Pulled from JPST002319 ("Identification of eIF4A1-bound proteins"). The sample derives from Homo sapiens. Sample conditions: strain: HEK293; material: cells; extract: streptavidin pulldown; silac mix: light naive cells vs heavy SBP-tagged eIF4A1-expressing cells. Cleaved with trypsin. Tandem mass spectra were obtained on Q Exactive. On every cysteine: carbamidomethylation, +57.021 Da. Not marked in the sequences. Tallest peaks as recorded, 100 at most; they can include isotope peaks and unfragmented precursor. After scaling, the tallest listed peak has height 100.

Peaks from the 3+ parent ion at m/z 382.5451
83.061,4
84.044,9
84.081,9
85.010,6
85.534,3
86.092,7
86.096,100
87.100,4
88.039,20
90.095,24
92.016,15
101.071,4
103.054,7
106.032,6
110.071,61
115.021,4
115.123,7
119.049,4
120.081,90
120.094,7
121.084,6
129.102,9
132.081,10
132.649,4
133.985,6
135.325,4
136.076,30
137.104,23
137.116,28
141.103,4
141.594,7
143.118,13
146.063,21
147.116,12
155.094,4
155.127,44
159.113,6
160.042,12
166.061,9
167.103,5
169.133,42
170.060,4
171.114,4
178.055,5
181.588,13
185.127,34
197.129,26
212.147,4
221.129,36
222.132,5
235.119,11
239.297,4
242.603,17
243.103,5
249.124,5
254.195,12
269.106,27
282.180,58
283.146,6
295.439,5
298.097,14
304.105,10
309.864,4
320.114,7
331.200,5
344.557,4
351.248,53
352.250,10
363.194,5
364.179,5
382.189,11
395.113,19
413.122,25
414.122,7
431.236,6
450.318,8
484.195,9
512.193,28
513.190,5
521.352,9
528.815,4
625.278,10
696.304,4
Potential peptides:
- HCDVLAVPVK[+8.0142] (near certain, 99%)
Modified residues: a heavy SILAC label on K10
Theoretical neutral mass: 1144.6154 Da
Mass error: -1.7 ppm
Intensity explained: 38%
Source protein: Zinc finger CCHC domain-containing protein 3 (ZCCHC3, Q9NUD5)
Location: 276-285
Residues the ladder does not order: H1-C2
Labelled peaks: [(86.096, "immonium L/I"), (87.100, "immonium L/I iso1"), (88.039, "immonium D"), (110.071, "immonium H"), (137.116, "y1-H2O"), (155.127, "y1"), (254.195, "y2"), (298.097, "b2"), (351.248, "y3"), (352.250, "y3 iso1"), (395.113, "b3-H2O"), (413.122, "b3"), (414.122, "b3 iso1"), (450.318, "y4"), (484.195, "a4"), (512.193, "b4"), (521.352, "y5"), (625.278, "b5"), (696.304, "b6")]